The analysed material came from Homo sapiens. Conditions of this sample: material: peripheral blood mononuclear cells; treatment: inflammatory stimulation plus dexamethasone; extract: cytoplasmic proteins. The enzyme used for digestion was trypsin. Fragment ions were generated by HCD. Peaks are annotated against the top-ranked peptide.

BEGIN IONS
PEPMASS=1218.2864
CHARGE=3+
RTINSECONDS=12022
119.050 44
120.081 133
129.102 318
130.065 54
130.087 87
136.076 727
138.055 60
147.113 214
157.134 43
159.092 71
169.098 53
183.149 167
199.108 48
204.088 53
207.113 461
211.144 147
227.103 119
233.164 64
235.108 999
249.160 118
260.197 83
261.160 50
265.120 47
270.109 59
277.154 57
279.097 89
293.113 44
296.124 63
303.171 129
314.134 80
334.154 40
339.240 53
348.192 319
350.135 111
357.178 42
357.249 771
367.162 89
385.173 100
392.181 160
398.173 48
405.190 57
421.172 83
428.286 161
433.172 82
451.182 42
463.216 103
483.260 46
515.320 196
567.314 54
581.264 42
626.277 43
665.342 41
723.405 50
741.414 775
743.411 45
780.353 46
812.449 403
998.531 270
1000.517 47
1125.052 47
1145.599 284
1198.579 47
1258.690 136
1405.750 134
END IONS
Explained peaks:
F immonium: 120.081
y1-H2O: 129.102
y1-NH3: 130.087
Y immonium: 136.076
y1: 147.113
W immonium: 159.092
AP internal: 169.098
PL-CO internal: 183.149
PE-CO internal: 199.108
a2: 207.113
PL internal: 211.144
PE internal: 227.103
FI-CO internal: 233.164
b2: 235.108
y5-H2O++: 249.160
y2: 260.197
FI internal: 261.160
TY internal: 265.120
LY internal: 277.154
YD internal: 279.097
YE internal: 293.113
PES-H2O internal: 296.124
PES internal: 314.134
FW internal: 334.154
y3-H2O: 339.240
b3: 348.192
YDA internal: 350.135
y3: 357.249
APES internal: 385.173
LYD internal: 392.181
FWA internal: 405.190
y4: 428.286
YDAT internal: 451.182
ALYD internal: 463.216
y5: 515.320
b5: 626.277
y7-H2O: 723.405
y7: 741.414
b7-H2O: 780.353
y8: 812.449
y9: 998.531
y10: 1145.599
y11: 1258.690
y12: 1405.750
Candidates:
#1 YALYDATYETKESKKEDLVFIFWAPESAPLK (fairly high)
Modified residues: none
Precursor mass error: -0.4 ppm
Matched intensity: 88%
Bond coverage: 14 of 30
Measured neutral mass: 3651.837 Da
Stretches of unproven order: Y1-A2, Y4-D5, A6-V19, P25-E26